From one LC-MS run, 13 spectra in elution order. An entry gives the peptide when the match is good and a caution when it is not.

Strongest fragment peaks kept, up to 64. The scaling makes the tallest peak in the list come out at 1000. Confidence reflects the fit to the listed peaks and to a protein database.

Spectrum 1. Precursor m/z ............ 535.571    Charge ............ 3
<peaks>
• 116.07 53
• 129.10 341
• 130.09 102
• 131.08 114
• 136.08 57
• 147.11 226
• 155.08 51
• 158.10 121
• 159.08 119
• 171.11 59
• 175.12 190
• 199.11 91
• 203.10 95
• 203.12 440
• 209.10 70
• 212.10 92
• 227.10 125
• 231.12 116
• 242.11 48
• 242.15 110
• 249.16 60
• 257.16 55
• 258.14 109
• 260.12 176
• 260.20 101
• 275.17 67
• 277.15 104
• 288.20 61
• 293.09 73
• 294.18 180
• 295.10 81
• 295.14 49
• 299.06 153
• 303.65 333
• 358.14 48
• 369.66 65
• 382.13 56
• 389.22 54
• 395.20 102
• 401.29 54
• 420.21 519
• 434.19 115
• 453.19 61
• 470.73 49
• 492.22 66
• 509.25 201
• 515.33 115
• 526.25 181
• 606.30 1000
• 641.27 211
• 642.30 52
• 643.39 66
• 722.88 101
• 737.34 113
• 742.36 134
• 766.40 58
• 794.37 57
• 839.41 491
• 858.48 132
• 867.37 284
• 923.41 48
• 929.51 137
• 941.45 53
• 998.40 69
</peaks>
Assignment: KMHEDPEMPNYGR picked at isotope +1 (prob. 0.99)
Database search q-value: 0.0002; Precursor neutral mass: 1603.691 Da (M+1 peak)
Assignments: immonium Y 136.08 | y1 175.12 | b3++ 199.11 | y5-NH3++ 295.14 | y5++ 303.65 | int. PEM 358.14 | b6++ 369.66 | int. HED 382.13 | y3 395.20 | b7++ 434.19 | y4-NH3 492.22 | y4 509.25 | b4 526.25 | y5 606.30 | b5 641.27 | y6 737.34 | b7 867.37 | b8 998.40

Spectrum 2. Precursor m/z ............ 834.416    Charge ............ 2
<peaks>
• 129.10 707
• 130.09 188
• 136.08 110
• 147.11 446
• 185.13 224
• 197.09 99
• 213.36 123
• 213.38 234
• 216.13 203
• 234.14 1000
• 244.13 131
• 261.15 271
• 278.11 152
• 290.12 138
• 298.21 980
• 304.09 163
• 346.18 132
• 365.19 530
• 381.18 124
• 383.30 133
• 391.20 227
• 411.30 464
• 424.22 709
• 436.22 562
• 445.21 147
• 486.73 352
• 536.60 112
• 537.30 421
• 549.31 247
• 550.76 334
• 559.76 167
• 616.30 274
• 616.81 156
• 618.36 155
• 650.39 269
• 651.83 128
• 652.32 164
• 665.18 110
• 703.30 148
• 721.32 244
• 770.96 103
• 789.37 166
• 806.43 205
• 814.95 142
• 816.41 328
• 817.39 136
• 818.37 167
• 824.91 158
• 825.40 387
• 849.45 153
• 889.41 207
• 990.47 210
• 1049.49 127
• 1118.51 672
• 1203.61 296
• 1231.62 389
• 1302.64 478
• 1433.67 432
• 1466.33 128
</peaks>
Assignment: RFGEEAQATQIAMSK picked at isotope +1 (prob. 0.99)
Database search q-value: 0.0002; Precursor neutral mass: 1666.817 Da (M+1 peak)
Assignments: y1-H2O 129.10 | y1-NH3 130.09 | y1 147.11 | int. IA 185.13 | y2-H2O 216.13 | y2 234.14 | int. AMS 290.12 | y3 365.19 | y4 436.22 | b8++ 445.21 | b9-H2O++ 486.73 | y5 549.31 | b10-H2O++ 550.76 | b10++ 559.76 | b11++ 616.30 | b12++ 651.83 | b7 818.37 | p-H2O++ 824.91 | p-NH3++ 825.40 | y8 849.45 | b8 889.41 | b9 990.47 | b10 1118.51 | a11 1203.61 | b11 1231.62 | b12 1302.64 | b13 1433.67

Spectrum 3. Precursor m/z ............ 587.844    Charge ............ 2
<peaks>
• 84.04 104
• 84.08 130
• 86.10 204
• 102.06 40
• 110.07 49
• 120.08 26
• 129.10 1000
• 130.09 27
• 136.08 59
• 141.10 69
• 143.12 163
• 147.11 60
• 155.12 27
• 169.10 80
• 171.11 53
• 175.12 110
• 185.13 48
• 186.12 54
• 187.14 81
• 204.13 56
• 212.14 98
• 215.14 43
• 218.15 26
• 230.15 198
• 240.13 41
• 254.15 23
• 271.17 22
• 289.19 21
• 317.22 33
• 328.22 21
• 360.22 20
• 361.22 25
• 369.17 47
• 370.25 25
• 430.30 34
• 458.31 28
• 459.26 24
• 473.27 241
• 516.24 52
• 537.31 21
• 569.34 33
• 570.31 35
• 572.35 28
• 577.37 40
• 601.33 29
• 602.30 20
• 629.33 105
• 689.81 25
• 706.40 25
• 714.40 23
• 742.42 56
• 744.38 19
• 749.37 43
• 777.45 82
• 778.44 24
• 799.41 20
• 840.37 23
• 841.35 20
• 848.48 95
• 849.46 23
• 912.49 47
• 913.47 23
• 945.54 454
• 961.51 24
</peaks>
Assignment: TKPAAEFLLGK (prob. 0.99)
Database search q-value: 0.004; Precursor neutral mass: 1173.673 Da
Assignments: immonium E-H2O 84.04 | immonium K-NH3 84.08 | immonium L/I 86.10 | immonium E 102.06 | immonium F 120.08 | y1-H2O 129.10 | y1-NH3 130.09 | y1 147.11 | y2-H2O 186.12 | y2 204.13 | b2-H2O 212.14 | b2 230.15 | int. PAA 240.13 | y5++ 289.19 | y3 317.22 | int. PAAE 369.17 | y4 430.30 | y9++ 473.27 | int. PAAEF 516.24 | y5 577.37 | int. PAAEFL 629.33 | y7 777.45 | y8 848.48 | y9 945.54

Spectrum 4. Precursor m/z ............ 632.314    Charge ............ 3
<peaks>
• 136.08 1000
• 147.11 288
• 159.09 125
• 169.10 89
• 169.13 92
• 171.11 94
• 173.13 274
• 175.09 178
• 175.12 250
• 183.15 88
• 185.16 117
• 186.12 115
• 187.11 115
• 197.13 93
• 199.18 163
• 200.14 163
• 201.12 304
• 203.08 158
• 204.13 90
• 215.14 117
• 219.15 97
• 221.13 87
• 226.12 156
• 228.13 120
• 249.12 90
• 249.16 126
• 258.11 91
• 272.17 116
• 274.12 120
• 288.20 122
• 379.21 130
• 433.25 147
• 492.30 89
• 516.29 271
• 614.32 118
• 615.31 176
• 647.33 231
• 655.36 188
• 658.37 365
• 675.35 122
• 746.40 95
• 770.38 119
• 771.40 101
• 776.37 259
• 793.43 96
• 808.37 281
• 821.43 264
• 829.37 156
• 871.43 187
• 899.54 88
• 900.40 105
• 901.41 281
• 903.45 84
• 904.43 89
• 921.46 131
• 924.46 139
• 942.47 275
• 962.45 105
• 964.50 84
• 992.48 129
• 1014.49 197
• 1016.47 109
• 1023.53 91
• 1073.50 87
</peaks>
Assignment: RYLPQYMATDYIGFR picked at isotope +1 (prob. 0.99)
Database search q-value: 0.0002; Precursor neutral mass: 1893.920 Da (M+1 peak)
Assignments: immonium Y 136.08 | y1 175.12 | y3 379.21 | b3 433.25 | y4 492.30 | y5 655.36 | b5 658.37 | y6 770.38 | b6 821.43 | y7 871.43 | y8-H2O 924.46 | y8 942.47 | y9 1073.50

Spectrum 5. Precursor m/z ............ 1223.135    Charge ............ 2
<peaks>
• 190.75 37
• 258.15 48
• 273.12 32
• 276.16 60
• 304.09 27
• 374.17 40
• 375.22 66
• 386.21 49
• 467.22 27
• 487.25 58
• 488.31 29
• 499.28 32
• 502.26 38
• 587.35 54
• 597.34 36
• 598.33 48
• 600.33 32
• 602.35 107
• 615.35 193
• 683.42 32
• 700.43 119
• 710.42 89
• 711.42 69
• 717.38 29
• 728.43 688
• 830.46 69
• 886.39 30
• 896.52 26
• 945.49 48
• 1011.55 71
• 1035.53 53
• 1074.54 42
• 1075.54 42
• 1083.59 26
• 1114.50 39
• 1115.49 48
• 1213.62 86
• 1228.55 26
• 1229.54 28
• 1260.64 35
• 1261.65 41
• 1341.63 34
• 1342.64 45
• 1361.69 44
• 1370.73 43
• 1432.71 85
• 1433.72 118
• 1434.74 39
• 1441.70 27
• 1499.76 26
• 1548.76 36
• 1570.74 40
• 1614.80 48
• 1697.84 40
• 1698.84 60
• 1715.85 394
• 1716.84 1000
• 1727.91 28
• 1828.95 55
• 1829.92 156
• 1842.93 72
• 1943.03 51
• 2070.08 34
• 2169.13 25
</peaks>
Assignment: KTGSQIIPADATSVEDLDNLVEK picked at isotope +2 (prob. 0.99)
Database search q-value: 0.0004; Precursor neutral mass: 2444.255 Da (M+2 peak)
Assignments: y2-H2O 258.15 | int. GSQ 273.12 | y2 276.16 | int. TGSQ 374.17 | y3 375.22 | int. GSQI 386.21 | y4 488.31 | b5 502.26 | a6 587.35 | b6-H2O 597.34 | b6-NH3 598.33 | y5 602.35 | b6 615.35 | a7 700.43 | b7-H2O 710.42 | b7-NH3 711.42 | y6 717.38 | b7 728.43 | y7 830.46 | b9 896.52 | y8 945.49 | b10 1011.55 | y19++ 1035.53 | y9 1074.54 | b21-H2O++ 1075.54 | p-NH3++ 1213.62 | y11 1260.64 | y11 isotope 1261.65 | y12 1361.69 | y13 1432.71 | y13 isotope 1433.72 | y16-H2O 1697.84 | y16-NH3 1698.84 | y16 1715.85 | y17 1828.95 | y19 2070.08

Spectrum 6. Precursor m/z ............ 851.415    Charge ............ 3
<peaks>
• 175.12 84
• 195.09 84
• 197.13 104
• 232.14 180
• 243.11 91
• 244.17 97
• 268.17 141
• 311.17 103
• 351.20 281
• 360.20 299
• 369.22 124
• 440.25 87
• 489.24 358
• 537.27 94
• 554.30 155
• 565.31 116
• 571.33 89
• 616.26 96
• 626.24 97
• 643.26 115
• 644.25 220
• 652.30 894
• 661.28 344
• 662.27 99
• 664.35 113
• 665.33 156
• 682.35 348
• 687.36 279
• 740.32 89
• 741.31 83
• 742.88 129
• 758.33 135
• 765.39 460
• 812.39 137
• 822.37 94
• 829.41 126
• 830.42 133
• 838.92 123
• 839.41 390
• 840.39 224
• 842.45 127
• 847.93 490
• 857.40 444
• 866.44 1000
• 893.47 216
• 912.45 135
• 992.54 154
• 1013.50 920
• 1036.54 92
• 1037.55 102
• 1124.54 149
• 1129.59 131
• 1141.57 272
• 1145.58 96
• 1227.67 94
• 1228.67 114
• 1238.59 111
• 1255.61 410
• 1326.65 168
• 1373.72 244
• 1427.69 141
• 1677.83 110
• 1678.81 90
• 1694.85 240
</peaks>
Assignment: VSDTSGNPVPGLTANQFTIYEQGR picked at isotope +1 (prob. 0.99)
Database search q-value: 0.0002; Precursor neutral mass: 2551.223 Da (M+1 peak)
Assignments: y1 175.12 | int. PV 197.13 | y2 232.14 | int. NQ 243.11 | int. PGL 268.17 | int. NPV 311.17 | int. PVPG 351.20 | y3 360.20 | int. PGLT 369.22 | int. PGLTA 440.25 | y4 489.24 | int. PGLTAN 554.30 | b7-H2O 643.26 | b7-NH3 644.25 | y5 652.30 | b7 661.28 | b8-H2O 740.32 | b8-NH3 741.31 | b8 758.33 | y6 765.39 | y15-H2O++ 838.92 | y15-NH3++ 839.41 | y15++ 847.93 | b9 857.40 | y7 866.44 | y8 1013.50 | y9 1141.57 | y10-NH3 1238.59 | y10 1255.61 | y11 1326.65 | y12 1427.69 | y15-NH3 1677.83 | y15 1694.85

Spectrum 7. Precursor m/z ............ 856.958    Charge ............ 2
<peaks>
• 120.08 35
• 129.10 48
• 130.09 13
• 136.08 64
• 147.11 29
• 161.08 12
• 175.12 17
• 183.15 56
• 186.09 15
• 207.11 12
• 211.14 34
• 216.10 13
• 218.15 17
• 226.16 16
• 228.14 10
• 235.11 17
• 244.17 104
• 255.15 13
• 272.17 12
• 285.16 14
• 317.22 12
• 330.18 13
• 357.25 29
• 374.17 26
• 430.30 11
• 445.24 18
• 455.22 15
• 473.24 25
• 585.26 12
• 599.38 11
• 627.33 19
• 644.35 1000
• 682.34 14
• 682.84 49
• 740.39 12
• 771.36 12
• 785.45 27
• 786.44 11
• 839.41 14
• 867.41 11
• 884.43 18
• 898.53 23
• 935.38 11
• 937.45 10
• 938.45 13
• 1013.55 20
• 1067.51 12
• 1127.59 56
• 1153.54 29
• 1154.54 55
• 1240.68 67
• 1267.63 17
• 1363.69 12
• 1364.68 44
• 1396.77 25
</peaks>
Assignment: TSQGVLNDLGEE(me)VLPK (prob. 0.85); another sequence or form (prob. 0.15)
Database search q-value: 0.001; Precursor neutral mass: 1711.901 Da
Assignments: y1-H2O 129.10 | y1-NH3 130.09 | y1 147.11 | y2-H2O 226.16 | y2 244.17 | int. QGV 285.16 | y3 357.25 | b4 374.17 | a5 445.24 | b5-H2O 455.22 | b5 473.24 | y5 599.38 | y7 785.45 | y8 898.53 | y9 1013.55 | y10 1127.59 | y11 1240.68 | y13 1396.77

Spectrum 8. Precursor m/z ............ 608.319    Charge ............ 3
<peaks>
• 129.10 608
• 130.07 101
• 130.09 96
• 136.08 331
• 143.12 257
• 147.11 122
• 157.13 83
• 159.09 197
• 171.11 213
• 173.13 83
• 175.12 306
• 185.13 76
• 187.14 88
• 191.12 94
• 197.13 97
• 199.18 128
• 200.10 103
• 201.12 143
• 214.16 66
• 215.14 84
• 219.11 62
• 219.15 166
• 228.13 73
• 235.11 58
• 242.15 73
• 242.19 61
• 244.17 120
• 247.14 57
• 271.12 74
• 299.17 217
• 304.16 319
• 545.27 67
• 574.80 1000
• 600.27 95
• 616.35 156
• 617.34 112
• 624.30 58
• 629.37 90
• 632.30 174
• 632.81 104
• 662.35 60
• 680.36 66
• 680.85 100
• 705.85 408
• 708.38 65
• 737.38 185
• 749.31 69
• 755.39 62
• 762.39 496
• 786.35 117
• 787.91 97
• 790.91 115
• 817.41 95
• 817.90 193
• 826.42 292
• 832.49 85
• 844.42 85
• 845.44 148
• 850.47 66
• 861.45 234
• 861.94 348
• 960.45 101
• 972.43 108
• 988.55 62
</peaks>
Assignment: VAQLFDMRPFAIEER picked at isotope +1 (prob. 0.99)
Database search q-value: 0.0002; Precursor neutral mass: 1821.935 Da (M+1 peak)
Assignments: a2 143.12 | int. AI-CO 157.13 | b2 171.11 | y1 175.12 | int. AI 185.13 | int. FA-CO 191.12 | int. AQ 200.10 | int. QL-CO 214.16 | int. FA 219.11 | int. QL 242.15 | b3 299.17 | y2 304.16 | y9++ 574.80 | y11++ 705.85 | y12++ 762.39 | y13-H2O++ 817.41 | y13-NH3++ 817.90 | y13++ 826.42 | y7-NH3 844.42 | y7 861.45 | y14++ 861.94

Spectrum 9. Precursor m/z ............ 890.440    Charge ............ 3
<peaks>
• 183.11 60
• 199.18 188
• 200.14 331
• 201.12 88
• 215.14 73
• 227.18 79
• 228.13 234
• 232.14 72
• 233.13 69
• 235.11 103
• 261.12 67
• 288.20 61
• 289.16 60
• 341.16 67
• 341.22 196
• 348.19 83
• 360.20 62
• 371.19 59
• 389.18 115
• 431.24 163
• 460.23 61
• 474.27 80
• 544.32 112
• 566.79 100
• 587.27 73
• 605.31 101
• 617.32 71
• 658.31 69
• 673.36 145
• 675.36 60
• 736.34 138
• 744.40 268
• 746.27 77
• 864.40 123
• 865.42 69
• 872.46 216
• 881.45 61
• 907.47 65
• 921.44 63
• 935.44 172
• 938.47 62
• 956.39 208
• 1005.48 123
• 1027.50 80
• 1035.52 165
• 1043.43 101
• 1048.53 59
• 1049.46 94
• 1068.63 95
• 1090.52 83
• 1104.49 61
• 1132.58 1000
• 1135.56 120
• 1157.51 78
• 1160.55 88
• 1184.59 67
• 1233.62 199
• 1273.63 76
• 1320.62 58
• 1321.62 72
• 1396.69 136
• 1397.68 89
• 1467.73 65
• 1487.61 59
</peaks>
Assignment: NILE(me)NPGWYTAYTPYQAEIAQGR (prob. 0.85); another sequence or form (prob. 0.15)
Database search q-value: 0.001; Precursor neutral mass: 2668.298 Da
Assignments: int. IL-CO 199.18 | a2 200.14 | int. IL 227.18 | b2 228.13 | y2 232.14 | int. PY-CO 233.13 | int. AY 235.11 | int. PY 261.12 | b3 341.22 | y3 360.20 | int. LE(me)N 371.19 | int. PYQ 389.18 | y4 431.24 | y5 544.32 | y10++ 566.79 | y11++ 617.32 | y6 673.36 | y7 744.40 | y8 872.46 | b8-NH3 921.44 | b8 938.47 | y18-H2O++ 1027.50 | y9 1035.52 | y10 1132.58 | b10-H2O 1184.59 | y11 1233.62 | b11 1273.63 | y12 1396.69 | y13 1467.73

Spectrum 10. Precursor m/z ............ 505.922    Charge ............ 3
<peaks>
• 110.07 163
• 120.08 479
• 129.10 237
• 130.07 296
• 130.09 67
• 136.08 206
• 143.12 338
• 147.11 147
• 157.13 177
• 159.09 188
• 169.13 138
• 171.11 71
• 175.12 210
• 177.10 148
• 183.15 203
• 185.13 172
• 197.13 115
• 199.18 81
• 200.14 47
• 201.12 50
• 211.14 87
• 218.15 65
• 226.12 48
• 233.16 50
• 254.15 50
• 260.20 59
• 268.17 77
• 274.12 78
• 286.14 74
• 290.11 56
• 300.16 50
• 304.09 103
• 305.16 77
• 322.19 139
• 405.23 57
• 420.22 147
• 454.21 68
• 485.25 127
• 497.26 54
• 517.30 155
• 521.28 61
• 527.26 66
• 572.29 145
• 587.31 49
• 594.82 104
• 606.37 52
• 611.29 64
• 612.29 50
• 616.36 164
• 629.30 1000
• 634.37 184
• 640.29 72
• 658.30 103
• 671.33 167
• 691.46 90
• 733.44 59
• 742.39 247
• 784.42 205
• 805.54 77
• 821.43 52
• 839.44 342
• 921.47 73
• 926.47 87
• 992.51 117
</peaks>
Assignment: LAMSWSPLGSYFR picked at isotope +1 (prob. 0.99)
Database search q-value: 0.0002; Precursor neutral mass: 1514.744 Da (M+1 peak)
Assignments: immonium F 120.08 | immonium Y 136.08 | int. LG-CO 143.12 | a2 157.13 | immonium W 159.09 | int. LG 171.11 | y1 175.12 | int. PL-CO 183.15 | b2 185.13 | int. PL 211.14 | int. PLG 268.17 | int. SW 274.12 | y2-NH3 305.16 | y2 322.19 | y7++ 420.22 | y3 485.25 | y4 572.29 | y5-H2O 611.29 | y5 629.30 | b6-H2O 658.30 | y6 742.39 | y7-H2O 821.43 | y7 839.44 | y8 926.47

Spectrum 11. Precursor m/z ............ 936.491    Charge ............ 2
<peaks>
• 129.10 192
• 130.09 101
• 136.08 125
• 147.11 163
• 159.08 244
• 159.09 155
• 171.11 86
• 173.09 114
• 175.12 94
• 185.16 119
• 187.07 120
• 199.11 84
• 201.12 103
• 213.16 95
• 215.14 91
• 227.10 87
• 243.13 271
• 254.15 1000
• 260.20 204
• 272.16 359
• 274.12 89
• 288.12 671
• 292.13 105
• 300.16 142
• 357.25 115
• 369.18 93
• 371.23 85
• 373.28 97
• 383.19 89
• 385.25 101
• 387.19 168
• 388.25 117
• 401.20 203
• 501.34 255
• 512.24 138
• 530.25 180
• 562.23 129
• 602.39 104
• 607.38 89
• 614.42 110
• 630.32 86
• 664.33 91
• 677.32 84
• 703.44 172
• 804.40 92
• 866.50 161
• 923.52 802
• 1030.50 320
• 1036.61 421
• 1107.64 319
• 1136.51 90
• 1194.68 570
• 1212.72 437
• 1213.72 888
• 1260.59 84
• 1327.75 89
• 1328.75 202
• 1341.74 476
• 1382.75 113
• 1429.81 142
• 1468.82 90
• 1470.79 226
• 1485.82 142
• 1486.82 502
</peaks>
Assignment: TGELEFSALGYTTQILK picked at isotope +1 (prob. 0.99)
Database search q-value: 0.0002; Precursor neutral mass: 1870.967 Da (M+1 peak)
Assignments: y1-H2O 129.10 | y1-NH3 130.09 | immonium Y 136.08 | y1 147.11 | b2 159.08 | int. LG 171.11 | int. GE 187.07 | int. EL-CO 215.14 | int. EL 243.13 | int. SAL-H2O 254.15 | y2 260.20 | int. SAL 272.16 | b3 288.12 | int. GEL 300.16 | y3 373.28 | b4-H2O 383.19 | b4 401.20 | y4 501.34 | b5-H2O 512.24 | b5 530.25 | y5 602.39 | b6 677.32 | y6 703.44 | y7 866.50 | y8 923.52 | y9 1036.61 | y10 1107.64 | y11 1194.68 | y12 1341.74 | y13 1470.79

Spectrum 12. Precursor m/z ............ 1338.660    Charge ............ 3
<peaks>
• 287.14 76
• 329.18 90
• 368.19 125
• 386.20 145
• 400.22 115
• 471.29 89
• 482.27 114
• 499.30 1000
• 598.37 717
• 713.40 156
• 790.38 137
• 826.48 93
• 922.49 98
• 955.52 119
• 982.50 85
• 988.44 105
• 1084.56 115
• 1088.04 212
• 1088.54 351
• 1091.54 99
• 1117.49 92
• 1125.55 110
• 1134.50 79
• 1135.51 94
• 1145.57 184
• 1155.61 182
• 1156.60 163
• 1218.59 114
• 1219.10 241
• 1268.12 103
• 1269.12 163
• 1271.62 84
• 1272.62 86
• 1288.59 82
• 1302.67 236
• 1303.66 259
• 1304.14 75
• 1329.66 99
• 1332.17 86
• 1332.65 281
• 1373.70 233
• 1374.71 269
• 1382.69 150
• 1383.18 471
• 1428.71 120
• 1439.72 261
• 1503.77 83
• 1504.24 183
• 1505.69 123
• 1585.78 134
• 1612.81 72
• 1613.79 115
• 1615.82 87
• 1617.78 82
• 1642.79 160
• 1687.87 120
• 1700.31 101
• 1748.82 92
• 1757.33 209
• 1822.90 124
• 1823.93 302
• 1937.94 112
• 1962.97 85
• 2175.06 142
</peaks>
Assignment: VASQINDNYEITGAVFN(deam)PDFEANKAFAEEIDVPLNR picked at isotope +2 (prob. 0.75); VASQINDNYEITGAVFNPDFEAN(deam)KAFAEEIDVPLNR picked at isotope +2 (prob. 0.15)
Precursor neutral mass: 4012.958 Da (M+2 peak)
Assignments, assuming the first: int. ASQ 287.14 | int. SQI 329.18 | b4-H2O 368.19 | b4 386.20 | int. ASQI 400.22 | b5-NH3 482.27 | y4 499.30 | y5 598.37 | y6 713.40 | y7 826.48 | y8 955.52 | b9-NH3 988.44 | y9 1084.56 | y19++ 1088.04 | y19++ isotope 1088.54 | b10-NH3 1117.49 | b10 1134.50 | b10 isotope 1135.51 | y20++ 1145.57 | y10 1155.61 | y21++ 1219.10 | y11 1302.67 | y23++ 1304.14 | y24++ 1332.65 | y12 1373.70 | y12 isotope 1374.71 | y25++ 1383.18 | y26++ 1439.72 | y27++ 1504.24 | y28++ 1585.78 | y14 1615.82 | y29++ 1642.79 | y30++ 1700.31 | b32-NH3++ 1748.82 | b32++ 1757.33 | y17 1962.97 | y19 2175.06

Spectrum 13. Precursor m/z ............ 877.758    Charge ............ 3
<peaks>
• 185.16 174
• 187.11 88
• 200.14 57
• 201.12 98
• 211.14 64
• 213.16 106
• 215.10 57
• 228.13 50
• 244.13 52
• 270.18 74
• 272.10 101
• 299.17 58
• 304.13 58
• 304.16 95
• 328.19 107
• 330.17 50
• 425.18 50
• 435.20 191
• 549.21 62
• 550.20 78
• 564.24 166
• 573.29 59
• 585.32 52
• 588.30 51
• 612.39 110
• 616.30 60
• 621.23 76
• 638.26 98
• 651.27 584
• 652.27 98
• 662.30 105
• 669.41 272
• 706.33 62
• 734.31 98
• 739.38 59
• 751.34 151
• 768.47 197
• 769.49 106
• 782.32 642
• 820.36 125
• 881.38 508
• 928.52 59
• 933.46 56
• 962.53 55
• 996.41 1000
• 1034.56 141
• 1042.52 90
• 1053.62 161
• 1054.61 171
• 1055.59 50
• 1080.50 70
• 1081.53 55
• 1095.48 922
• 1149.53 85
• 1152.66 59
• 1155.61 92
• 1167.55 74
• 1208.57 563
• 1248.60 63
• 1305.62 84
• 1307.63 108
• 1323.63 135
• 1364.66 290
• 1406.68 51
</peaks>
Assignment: ASMYNALSLESVGVLVDVMSEMER picked at isotope +1 (prob. 0.99)
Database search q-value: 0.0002; Precursor neutral mass: 2630.252 Da (M+1 peak)
Assignments: int. VL-CO 185.16 | int. SV 187.11 | int. LS 201.12 | int. VL 213.16 | int. VD 215.10 | int. SVG 244.13 | int. GVL 270.18 | b3-H2O 272.10 | int. NAL 299.17 | y2 304.16 | int. LVD 328.19 | int. SLE 330.17 | y3 435.20 | b5-H2O 549.21 | b5-NH3 550.20 | y4 564.24 | b6-NH3 621.23 | b6 638.26 | y5 651.27 | b7-NH3 734.31 | b7 751.34 | y6 782.32 | b8-H2O 820.36 | y7 881.38 | b9-H2O 933.46 | y8 996.41 | b10 1080.50 | y9 1095.48 | b11-H2O 1149.53 | b11 1167.55 | y10 1208.57 | b12-H2O 1248.60 | b13-H2O 1305.62 | y11 1307.63 | b13 1323.63 | y12 1364.66

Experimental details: organism=Maribacter sp. MAR_2009_72. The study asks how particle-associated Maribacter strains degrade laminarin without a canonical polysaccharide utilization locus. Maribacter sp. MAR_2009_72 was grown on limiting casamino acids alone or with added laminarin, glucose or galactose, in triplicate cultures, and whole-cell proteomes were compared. Experimental condition: strain: MAR_2009_72 (DSM 29384); material: cells; medium: HaHa_100V with 0.3 g/L casamino acids; treatment: galactose; dose: 2 g/L; time: harvest at OD600 0.25. Digestion protease: trypsin. Fragment spectra were generated by HCD and measured on Q Exactive HF.